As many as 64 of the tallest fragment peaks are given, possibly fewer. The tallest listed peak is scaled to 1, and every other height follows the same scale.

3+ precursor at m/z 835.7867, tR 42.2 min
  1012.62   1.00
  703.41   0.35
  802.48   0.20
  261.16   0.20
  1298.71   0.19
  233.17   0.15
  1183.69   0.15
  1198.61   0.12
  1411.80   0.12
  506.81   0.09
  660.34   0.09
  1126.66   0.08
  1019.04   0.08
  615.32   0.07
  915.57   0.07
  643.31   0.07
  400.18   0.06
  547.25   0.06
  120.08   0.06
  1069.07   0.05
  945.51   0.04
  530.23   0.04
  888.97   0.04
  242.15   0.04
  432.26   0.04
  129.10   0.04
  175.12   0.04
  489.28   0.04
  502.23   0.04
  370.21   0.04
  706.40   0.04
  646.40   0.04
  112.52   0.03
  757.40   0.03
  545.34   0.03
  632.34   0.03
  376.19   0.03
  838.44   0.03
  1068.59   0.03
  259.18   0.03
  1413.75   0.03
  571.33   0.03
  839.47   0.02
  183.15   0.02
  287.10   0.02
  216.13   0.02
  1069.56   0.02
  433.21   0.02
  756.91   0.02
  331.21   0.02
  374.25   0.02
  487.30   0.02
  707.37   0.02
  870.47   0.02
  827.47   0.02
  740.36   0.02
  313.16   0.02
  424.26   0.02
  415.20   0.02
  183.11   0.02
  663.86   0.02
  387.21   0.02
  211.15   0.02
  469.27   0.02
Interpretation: AGLQVFLTYVSKPDEAEAVAAGIR
Chance of being right: 90%
Lower-ranked matches: n/a
PTMs: none; Share of listed intensity explained: 14%
Annotation: y12 = 1198.61, y19++ = 1019.04, imm F = 120.08, y18++ = 945.51, y17++ = 888.97, b3 = 242.15, y1 = 175.12, b4 = 370.21, y16++ = 838.44, y20++ = 1068.59, y14 = 1413.75, y15++ = 756.91, y5 = 487.30, y14++ = 707.37, y13++ = 663.86, b5 = 469.27
Probably co-isolated: IFLDGNPIVGTLTGVR (2+, m/z 836.48): b2 = 261.16, y3 = 331.21, b3 = 374.25, b4 = 489.28, y5 = 545.34, y6 = 646.40, b6 = 660.34, y7 = 703.41, b7 = 757.40, y8 = 802.48, b8 = 870.47, y9 = 915.57, y10 = 1012.62, y11 = 1126.66, y12 = 1183.69, y13 = 1298.71, y14 = 1411.80

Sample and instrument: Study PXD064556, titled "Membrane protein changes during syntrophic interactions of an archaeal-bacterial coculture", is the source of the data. Organisms in this study: Nitratidesulfovibrio vulgaris str. Hildenborough and Methanococcus maripaludis S2. Experimental condition: material: whole cells; medium: CCMA medium, anaerobic, 37 °C; time: stationary phase. Proteins were proteolysed with trypsin. Note that the data were acquired on Orbitrap Exploris 480 with HCD fragmentation.